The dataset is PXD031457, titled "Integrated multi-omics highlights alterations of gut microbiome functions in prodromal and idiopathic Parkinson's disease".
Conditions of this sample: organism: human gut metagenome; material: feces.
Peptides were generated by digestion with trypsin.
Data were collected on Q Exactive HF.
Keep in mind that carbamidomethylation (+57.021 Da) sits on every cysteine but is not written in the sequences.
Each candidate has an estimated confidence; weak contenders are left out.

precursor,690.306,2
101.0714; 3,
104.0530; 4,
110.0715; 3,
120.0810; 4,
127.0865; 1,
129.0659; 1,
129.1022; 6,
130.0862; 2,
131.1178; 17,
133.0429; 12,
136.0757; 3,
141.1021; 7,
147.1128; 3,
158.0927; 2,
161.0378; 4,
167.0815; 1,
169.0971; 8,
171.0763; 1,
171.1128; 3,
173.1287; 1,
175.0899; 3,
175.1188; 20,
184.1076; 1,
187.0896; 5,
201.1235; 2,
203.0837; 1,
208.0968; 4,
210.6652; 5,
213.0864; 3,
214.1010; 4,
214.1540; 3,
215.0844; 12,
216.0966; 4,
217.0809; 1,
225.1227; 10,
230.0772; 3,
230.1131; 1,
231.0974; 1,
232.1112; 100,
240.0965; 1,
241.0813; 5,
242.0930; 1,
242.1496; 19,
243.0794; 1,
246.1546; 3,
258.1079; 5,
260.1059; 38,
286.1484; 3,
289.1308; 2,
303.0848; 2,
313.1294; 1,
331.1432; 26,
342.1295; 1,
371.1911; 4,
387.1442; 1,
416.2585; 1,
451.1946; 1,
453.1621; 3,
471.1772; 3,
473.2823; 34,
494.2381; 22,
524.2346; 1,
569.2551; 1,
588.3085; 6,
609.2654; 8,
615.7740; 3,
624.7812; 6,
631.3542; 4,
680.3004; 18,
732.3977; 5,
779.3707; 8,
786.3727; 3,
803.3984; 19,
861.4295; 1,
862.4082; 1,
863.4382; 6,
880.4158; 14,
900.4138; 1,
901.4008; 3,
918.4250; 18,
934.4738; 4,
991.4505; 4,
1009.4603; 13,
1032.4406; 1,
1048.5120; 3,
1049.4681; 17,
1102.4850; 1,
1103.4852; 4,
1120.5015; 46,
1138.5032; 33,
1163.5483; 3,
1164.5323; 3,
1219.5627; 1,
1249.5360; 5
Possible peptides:
  CVAMDNTDGLQR, 99%
Explained intensity: 56%; Backbone bonds with an ion: 9 of 11; Order taken from the database: N6-T7, L10-Q11
Ion assignments: 175.1188 = y_1; 416.2585 = y_3; 473.2823 = y_4; 588.3085 = y_5; 803.3984 = y_7; 918.4250 = y_8; 1049.4681 = y_9; 1120.5015 = y_10; 1219.5627 = y_11; 260.1059 = b_2; 331.1432 = b_3; 158.0927 = y_1-NH3; 286.1484 = y_2-NH3; 786.3727 = y_7-NH3; 900.4138 = y_8-H2O; 901.4008 = y_8-NH3; 1032.4406 = y_9-NH3; 1102.4850 = y_10-H2O; 1103.4852 = y_10-NH3; 242.0930 = b_2-H2O; 313.1294 = b_3-H2O; 133.0429 = a_1; 232.1112 = a_2; 171.1128 = internal VA; 175.0899 = internal AM-CO; 203.0837 = internal AM; 214.1540 = internal LQ-CO; 216.0966 = internal NT; 217.0809 = internal TD; 230.0772 = internal DN; 242.1496 = internal LQ; 101.0714 = immonium Q; 104.0530 = immonium M